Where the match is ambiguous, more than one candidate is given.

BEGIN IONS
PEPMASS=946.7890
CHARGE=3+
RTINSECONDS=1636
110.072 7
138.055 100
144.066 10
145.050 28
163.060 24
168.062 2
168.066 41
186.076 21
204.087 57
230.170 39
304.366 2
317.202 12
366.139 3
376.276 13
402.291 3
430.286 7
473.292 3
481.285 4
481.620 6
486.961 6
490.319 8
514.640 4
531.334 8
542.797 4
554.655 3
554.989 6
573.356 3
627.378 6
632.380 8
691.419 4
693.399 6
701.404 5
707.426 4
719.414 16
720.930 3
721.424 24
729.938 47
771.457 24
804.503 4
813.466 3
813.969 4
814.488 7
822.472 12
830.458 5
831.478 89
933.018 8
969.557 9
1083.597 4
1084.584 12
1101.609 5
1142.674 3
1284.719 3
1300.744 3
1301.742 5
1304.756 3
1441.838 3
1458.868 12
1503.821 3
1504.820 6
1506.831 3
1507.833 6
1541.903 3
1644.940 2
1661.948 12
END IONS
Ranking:
  [+229.1629]-SLTTSLHN[+1378.4757]K[+229.1629] isolated at M+1 | probable
Formula: C110[13C]8H199N17[15N]2O59
Share of listed intensity explained: 72%
Bond coverage: 8 of 8
Protein: Sortilin-related receptor (SORL1, Q92673)
Protein positions: 1887-1895
Precursor neutral mass: 2837.345 Da (M+1 peak)
Order not fixed by the main ion series: none
Fragment annotation:
immonium H: 110.072
oxonium HexNAc fragment: 138.055
oxonium HexNAc fragment: 144.066
oxonium HexNAc-2H2O: 168.066
oxonium HexNAc-H2O: 186.076
oxonium HexNAc: 204.087
whole tag: 230.170
b1: 317.202
oxonium HexHexNAc: 366.139
y1: 376.276
a2: 402.291
b2: 430.286
y2-17: 473.292
Y0(3+): 486.961
y2: 490.319
b3: 531.334
Y1(3+): 554.655
Y1(3+) 13C: 554.989
y3: 627.378
b4: 632.380
a5: 691.419
b5-18: 701.404
b5: 719.414
Y0(2+): 729.938
b6-18: 814.488
Y1(2+): 831.478
Y2(2+): 933.018
b7: 969.557
b8: 1083.597
y8: 1142.674
Y0: 1458.868
Y1: 1661.948

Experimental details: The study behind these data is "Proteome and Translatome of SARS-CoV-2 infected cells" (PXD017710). Sampled organism(s): Homo sapiens. Sample conditions: run type: fraction series; material: cells; fraction: 8. Digestion: trypsin. For these measurements the instrument was Q Exactive HF and fragmentation was done by HCD.